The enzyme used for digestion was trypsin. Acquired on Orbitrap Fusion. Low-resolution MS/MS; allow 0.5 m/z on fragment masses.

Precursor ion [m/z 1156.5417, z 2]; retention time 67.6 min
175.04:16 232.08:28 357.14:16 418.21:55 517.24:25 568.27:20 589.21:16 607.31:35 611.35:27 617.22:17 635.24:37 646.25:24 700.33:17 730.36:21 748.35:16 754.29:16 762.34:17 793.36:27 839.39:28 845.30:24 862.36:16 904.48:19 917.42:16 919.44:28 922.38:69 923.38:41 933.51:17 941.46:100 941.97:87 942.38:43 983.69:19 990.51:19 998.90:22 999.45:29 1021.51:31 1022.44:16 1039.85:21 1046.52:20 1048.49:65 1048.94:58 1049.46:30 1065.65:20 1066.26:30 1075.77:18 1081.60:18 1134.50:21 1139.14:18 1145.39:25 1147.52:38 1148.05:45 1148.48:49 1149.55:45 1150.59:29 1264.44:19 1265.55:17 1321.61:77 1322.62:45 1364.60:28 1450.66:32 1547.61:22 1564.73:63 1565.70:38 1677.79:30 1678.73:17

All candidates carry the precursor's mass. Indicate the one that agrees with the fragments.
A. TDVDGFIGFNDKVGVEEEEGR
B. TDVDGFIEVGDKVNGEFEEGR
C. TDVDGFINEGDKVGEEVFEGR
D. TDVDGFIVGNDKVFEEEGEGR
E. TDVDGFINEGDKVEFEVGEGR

Which one? E, TDVDGFINEGDKVEFEVGEGR. Looking at matched b and y ions, we get 13 for A, 11 for B, 19 for C, 13 for D and 21 for E.

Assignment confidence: 99%
What each peak is: y17++ = 941.46, y12 = 1321.61, y8 = 922.38, y14 = 1564.73, y19++ = 1048.94, y4 = 418.21, parent-NH3++ = 1148.48, y12 isotope = 1322.62, y10 = 1149.55, y8 isotope = 923.38, y14 isotope = 1565.70, parent-H2O++ = 1147.52, b6 = 635.24, y13 = 1450.66, y9 = 1021.51, y15 = 1677.79, y18++ = 999.45, y10 isotope = 1150.59, y15++ = 839.39, y2 = 232.08, y7 = 793.36, b11-H2O = 1145.39, y5 = 517.24, b8-NH3 = 845.30, y6 = 646.25, y14-NH3 = 1547.61, b7-H2O = 730.36, y15 isotope = 1678.73, b6-H2O = 617.22, b8 = 862.36, y9 isotope = 1022.44, y1 = 175.04, b7 = 748.35